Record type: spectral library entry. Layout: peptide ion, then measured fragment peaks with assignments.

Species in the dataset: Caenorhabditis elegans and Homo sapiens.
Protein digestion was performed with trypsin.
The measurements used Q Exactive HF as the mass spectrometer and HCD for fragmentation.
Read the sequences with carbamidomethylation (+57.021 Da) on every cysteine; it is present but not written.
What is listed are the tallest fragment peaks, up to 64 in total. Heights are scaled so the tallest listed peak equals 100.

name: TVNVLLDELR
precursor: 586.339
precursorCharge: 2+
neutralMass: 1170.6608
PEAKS
84.05=8 (Imm-E-H2O)
84.08=22
86.06=10
86.10=100 (Imm-L/I)
87.06=5 (Imm-N)
88.04=4 (Imm-D)
101.07=9
102.06=7 (Imm-E)
110.07=9
120.08=22
129.10=30
130.09=17
132.08=4
136.08=18
141.07=4
141.10=16
143.12=5
147.11=26
157.13=5
158.09=10 (y1-NH3)
159.09=6
171.11=7
173.13=35 (a2)
175.12=10 (y1)
181.10=5
183.11=5 (b2-H2O)
185.13=6
185.17=10
186.09=9
186.12=9
187.07=4
187.14=30
199.11=5
199.18=29
201.12=27 (b2)
204.13=7
213.16=7
214.12=6
215.14=16
218.15=12
227.18=9
229.12=9
242.15=5
243.11=5
244.09=5
249.16=5
260.20=7
285.16=4
286.14=4
286.18=7
288.20=7 (y2)
301.19=7
315.17=13 (b3)
333.18=4
338.71=4
394.24=5
404.21=6
417.25=4 (y3)
568.26=9
582.25=4
645.36=8 (y5)
758.44=10 (y6)
838.38=5
971.56=12 (y8)
//
Certainty: 99%

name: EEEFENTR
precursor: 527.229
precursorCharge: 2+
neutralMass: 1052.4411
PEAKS
74.06=13 (Imm-T)
84.05=49 (Imm-E-H2O)
84.08=24
86.10=100
101.07=11
102.06=91 (a1)
110.07=43
112.09=11 (Imm-R-NH3)
118.09=22
120.08=92 (Imm-F)
128.08=12
129.07=18
129.10=35
130.05=9
130.09=17
136.08=14
145.10=14
147.11=32
157.13=16
158.09=12 (y1-NH3)
167.08=24
173.09=16
175.12=70 (y1)
185.13=9
186.09=9
187.07=9
187.14=18
195.08=37
197.13=18
204.13=10
211.14=18
213.09=48
214.12=26
215.14=10
219.13=11
226.12=10
231.10=39 (a2)
231.12=14
241.08=68 (b2-H2O)
243.09=12
248.16=14
249.12=14 (int. EF-CO)
251.15=10
259.09=17 (b2)
268.16=9
276.17=20 (y2)
277.12=10 (int. EF)
285.15=9
314.13=30
370.12=15 (b3-H2O)
373.18=19 (y3-NH3)
388.23=13
390.21=57 (y3)
414.27=11
501.24=17 (y4-H2O)
502.23=12 (y4-NH3)
503.25=9
519.25=83 (y4)
666.32=66 (y5)
734.35=11
777.35=14 (y6-H2O)
795.36=44 (y6)
805.38=11
806.39=20
//
Certainty: 99%

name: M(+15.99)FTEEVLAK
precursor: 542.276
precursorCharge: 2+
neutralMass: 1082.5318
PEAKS
84.05=11 (Imm-E-H2O)
84.08=27 (Imm-K-NH3)
86.10=100 (Imm-L/I)
101.07=7
102.06=12 (Imm-E)
110.07=29
120.08=24 (Imm-F)
129.10=40 (y1-H2O)
130.09=22 (y1-NH3)
136.08=35
141.10=7
147.11=51 (y1)
157.13=28
158.09=7
159.09=9
169.10=9
169.13=98
171.11=8
173.13=7
175.12=20
183.15=14
185.13=7
185.17=10
186.12=6
197.13=27
199.11=8
199.18=21
200.14=7 (y2-H2O)
201.12=8 (y2-NH3)
203.12=12
209.09=6
212.10=6
218.15=18 (y2)
226.16=13
227.18=8
240.13=6
244.17=51
245.08=7
254.15=8
267.12=32 (a2)
278.12=6
295.11=6 (b2)
298.10=6
316.11=9
331.23=11 (y3)
357.25=7
360.14=6 (int. TEE)
385.71=9
386.22=9 (y7-H2O^2+)
437.17=6
458.30=8
510.28=8 (prec-CH4SO^2+)
527.25=7
582.29=5
584.24=9
626.31=10
655.28=17
673.37=6
770.42=6
771.42=10 (y7-H2O)
789.44=14 (y7)
887.49=21
946.48=7
986.56=8
//
Certainty: 98%

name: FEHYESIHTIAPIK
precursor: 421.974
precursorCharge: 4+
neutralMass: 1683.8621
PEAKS
120.08=100 (Imm-F)
129.10=19 (y1-H2O)
130.09=22 (y1-NH3)
136.08=39 (Imm-Y)
143.12=8
147.11=23 (y1)
169.10=3 (int. AP)
171.11=7
173.13=7 (int. SI-CO)
175.12=5
183.11=4 (int. SI-H2O)
183.15=9
187.14=6
191.12=7
199.18=3
200.14=8
201.12=3 (int. SI)
219.11=3
221.10=7 (int. HT-H2O)
228.13=4
230.08=3
237.07=6
239.11=3 (int. HT)
249.10=10 (int. EH-H2O)
249.12=3 (a2)
255.15=3
260.20=4 (y2)
267.11=8 (int. EH)
272.17=3
283.15=7
357.25=12 (y3)
363.22=4
387.27=4
390.24=2 (y7^2+)
414.18=7 (b3)
428.29=9 (y4)
430.17=3 (int. EHY)
434.70=4
442.75=4
472.29=14
490.22=5
499.22=3
500.36=3
501.32=3
502.32=5
522.23=7 (b8^2+)
524.25=2
550.74=3
563.75=7 (b9-H2O^2+)
569.34=3
571.36=6
572.75=7 (b9^2+)
573.26=5
582.28=3
606.30=3
615.40=7
625.30=5
642.42=4 (y6)
672.41=10
696.34=5
725.44=3
743.44=5
884.49=3
888.40=3
//
Certainty: 99%